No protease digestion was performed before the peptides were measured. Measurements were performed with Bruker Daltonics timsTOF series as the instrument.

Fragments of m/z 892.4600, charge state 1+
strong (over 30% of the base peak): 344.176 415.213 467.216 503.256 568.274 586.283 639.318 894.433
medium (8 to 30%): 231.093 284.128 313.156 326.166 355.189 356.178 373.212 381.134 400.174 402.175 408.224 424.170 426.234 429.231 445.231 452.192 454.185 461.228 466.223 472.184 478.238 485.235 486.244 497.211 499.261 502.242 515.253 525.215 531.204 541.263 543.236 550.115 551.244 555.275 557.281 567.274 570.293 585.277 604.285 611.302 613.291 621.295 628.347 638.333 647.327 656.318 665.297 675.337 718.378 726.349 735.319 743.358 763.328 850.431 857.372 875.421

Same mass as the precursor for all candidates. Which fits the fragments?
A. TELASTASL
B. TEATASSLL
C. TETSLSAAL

Result: A, TELASTASL. A count of matched b and y ions gives 5 for A, 1 for B and 1 for C.

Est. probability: 0.99
Interpreted peaks:
y(5)	478.238
b(2)	231.093
b(3)	344.176
b(4)	415.213
b(5)	502.242
b(6)-H2O	585.277
b(7)-H2O	656.318
parent-NH3	875.421